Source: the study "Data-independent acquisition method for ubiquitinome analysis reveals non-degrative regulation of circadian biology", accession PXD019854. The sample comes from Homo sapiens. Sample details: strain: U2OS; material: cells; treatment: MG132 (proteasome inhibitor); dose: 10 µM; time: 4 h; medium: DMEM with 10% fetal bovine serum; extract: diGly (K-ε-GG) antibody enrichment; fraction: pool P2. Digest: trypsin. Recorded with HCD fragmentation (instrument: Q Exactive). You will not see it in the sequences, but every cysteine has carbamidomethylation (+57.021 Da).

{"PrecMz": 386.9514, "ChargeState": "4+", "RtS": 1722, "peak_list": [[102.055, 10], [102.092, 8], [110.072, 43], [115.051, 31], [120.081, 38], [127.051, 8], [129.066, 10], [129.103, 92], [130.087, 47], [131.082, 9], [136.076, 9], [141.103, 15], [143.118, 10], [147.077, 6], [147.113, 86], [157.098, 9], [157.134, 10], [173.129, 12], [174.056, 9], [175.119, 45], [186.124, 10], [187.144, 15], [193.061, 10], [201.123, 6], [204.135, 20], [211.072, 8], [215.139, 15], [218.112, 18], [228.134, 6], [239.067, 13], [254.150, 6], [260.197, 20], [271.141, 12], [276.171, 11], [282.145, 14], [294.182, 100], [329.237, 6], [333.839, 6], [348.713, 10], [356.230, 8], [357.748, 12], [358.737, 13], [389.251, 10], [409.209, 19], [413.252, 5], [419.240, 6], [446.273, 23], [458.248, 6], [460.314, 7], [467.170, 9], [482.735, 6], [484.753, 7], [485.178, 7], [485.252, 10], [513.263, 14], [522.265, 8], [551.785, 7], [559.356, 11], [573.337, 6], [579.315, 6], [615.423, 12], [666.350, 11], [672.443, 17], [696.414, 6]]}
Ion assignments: y2+ = 294.182 | y1-H2O+ = 129.103 | y1+ = 147.113 | y1-NH3+ = 130.087 | immonium H = 110.072 | immonium F = 120.081 | y3+ = 409.209 | y2-H2O+ = 276.171 | y6+ = 666.350 | y5+ = 579.315
Peptide call: NGTLNK[+114.0429]HSGIDFK
Reliability: 90%
Mass error: +1.4 ppm | Intensity explained: 43% | Bond coverage: 5 of 12 | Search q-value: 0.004 | Source protein: Scaffold protein ILK (ILK, Q13418) | Protein's organism: Homo sapiens